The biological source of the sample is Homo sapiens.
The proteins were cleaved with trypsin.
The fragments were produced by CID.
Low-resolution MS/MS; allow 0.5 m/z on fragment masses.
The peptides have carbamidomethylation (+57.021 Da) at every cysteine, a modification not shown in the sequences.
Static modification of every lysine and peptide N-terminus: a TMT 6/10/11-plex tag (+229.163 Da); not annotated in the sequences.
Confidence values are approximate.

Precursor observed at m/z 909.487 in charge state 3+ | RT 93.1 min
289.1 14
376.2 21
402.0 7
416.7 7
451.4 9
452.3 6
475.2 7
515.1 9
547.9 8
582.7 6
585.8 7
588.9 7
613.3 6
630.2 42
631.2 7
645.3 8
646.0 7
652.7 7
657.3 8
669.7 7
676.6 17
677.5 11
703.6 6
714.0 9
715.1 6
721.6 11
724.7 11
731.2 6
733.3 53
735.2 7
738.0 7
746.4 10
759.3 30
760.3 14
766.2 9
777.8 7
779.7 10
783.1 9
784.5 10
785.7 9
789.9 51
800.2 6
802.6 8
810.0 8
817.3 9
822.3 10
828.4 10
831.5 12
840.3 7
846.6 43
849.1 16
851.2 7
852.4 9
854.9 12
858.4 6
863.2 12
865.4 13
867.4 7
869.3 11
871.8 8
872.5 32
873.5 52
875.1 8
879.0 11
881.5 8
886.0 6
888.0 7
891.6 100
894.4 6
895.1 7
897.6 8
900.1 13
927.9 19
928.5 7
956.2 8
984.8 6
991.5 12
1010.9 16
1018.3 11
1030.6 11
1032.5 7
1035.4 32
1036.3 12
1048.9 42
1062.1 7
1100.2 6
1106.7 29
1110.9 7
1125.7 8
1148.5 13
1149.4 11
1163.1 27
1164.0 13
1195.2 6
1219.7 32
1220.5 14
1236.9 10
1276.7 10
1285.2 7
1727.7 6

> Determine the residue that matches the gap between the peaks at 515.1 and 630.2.
The match is aspartate (D): gap 115.1, residue mass 115.0.

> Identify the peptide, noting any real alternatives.
EHDLQEEELLLLYIEDLLNR
How sure: confident

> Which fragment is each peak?
289.1 is y2, 402.0 is y3, 515.1 is y4, 613.3 is y5-NH3, 630.2 is y5, 676.6 is b9++, 724.7 is b10-NH3++ or b10-H2O++, 733.3 is b10++, 759.3 is y6, 760.3 is y6 13C, 789.9 is b11++, 846.6 is b12++, 852.4 is b5, 872.5 is y7, 873.5 is y14++, 927.9 is b13++, 1035.4 is y8, 1036.3 is y8 13C, 1048.9 is b15++, 1106.7 is b16++, 1148.5 is y9, 1149.4 is y9 13C, 1163.1 is b17++, 1219.7 is b18++, 1276.7 is b19++

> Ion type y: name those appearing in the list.
y2, y3, y4, y5, y6, y7, y8, y9 and y14.

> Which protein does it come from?
Kinetochore-associated protein 1 (KNTC1, P50748), residues 747 to 766.

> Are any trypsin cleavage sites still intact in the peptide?
No.